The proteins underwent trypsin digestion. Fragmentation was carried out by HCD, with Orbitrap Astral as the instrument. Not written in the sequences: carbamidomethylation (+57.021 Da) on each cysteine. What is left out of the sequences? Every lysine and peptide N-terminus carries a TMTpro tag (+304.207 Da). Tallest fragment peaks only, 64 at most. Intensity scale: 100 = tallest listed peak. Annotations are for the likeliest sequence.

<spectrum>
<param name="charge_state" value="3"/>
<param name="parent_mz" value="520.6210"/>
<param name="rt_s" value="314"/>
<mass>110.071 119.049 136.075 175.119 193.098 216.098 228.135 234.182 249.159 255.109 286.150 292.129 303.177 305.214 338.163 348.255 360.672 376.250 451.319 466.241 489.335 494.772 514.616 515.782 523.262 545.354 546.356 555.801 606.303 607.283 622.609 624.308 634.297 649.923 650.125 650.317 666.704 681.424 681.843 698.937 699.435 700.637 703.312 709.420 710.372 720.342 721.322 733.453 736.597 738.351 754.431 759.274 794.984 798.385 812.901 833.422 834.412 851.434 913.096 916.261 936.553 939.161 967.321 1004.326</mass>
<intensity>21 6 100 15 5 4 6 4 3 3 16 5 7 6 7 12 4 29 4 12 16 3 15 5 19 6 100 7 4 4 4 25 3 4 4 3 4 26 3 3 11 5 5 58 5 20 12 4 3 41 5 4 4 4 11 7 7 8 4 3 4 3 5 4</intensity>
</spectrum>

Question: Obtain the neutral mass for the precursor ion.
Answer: (m/z − 1.00728) × 3 = 1558.841 Da.

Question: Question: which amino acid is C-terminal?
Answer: R, that is, arginine.

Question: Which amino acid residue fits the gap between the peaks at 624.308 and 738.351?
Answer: Subtraction gives 114.043, which matches the residue mass of asparagine (N) (114.043).

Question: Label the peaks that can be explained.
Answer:
136.075: imm. Y
175.119: y_1
216.098: internal-NT
228.135: internal-LN
286.150: y_2-NH3
292.129: internal-YQ
303.177: y_2
305.214: whole tag
348.255: a_1
360.672: y_6-H2O++
376.250: b_1
466.241: y_3
489.335: b_2
514.616: precursor-H2O+++
523.262: y_4
546.356: b_3
606.303: y_5-H2O
607.283: y_5-NH3
624.308: y_5
681.424: a_4
709.420: b_4
720.342: y_6-H2O
721.322: y_6-NH3
738.351: y_6
833.422: y_7-H2O
834.412: y_7-NH3
851.434: y_7
936.553: b_6

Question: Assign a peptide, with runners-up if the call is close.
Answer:
#1 AIGYLNTGYQR - very high

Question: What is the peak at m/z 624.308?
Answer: The peak at m/z 624.308 belongs to y_5, i.e. the last 5 residues (TGYQR), charge 1+.

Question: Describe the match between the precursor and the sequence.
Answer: Since the calculated m/z is 520.6216, the error works out to -1.1 ppm.